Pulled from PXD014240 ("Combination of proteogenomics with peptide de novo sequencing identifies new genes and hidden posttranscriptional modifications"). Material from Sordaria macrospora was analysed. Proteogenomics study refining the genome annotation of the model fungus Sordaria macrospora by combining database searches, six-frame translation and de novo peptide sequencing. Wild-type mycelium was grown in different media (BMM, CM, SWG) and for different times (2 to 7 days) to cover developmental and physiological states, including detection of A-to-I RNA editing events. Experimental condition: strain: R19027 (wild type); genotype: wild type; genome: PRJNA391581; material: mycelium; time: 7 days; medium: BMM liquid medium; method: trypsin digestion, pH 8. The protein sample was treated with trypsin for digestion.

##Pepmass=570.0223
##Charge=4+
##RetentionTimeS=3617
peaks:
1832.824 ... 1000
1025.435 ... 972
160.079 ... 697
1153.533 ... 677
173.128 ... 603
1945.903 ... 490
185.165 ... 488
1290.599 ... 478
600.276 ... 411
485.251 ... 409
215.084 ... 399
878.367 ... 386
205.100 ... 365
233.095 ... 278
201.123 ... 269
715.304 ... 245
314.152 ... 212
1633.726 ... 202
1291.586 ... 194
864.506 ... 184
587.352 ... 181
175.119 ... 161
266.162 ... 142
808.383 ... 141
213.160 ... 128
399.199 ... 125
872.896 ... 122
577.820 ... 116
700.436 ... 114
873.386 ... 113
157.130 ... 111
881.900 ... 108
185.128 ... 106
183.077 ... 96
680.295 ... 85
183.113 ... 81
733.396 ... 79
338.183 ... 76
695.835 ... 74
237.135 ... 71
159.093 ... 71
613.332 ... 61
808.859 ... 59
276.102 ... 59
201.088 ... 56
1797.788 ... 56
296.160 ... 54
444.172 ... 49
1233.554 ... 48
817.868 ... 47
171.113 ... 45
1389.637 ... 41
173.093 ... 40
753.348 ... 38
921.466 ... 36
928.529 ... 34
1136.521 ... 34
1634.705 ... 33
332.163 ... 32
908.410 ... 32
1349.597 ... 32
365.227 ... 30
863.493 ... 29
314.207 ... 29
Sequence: MTVIAQEDVHKFYDDFYR
How sure: very strong, 99%
Mods: none
Chemical formula: C104H149N25O31S
Calculated monoisotopic mass: 2276.0572 Da
Precursor error: +1.3 ppm
Explained intensity: 72%
Backbone bonds with an ion: 13 of 17
Protein: Alpha-galactosidase (SMACR_05810, A0A8S8ZLT1)
Location: 463-480
Order not fixed by the main ion series: M1-T2, A5-Q6, E7-V9
Marked peaks: 173.128 internal TV-CO, 175.119 y(1), 183.113 internal TV-H2O, 185.128 internal IA, 185.165 internal VI-CO, 201.123 internal TV, 205.100 a(2), 213.160 internal VI, 215.084 b(2)-H2O, 233.095 b(2), 237.135 internal VH, 266.162 internal HK, 314.152 b(3)-H2O, 314.207 internal TVI, 332.163 b(3), 338.183 y(2), 365.227 internal VHK, 444.172 internal AQED, 485.251 y(3), 600.276 y(4), 715.304 y(5), 808.859 y(12)-NH3^2, 878.367 y(6), 1025.435 y(7), 1153.533 y(8), 1290.599 y(9), 1633.726 y(12), 1832.824 y(14), 1945.903 y(15)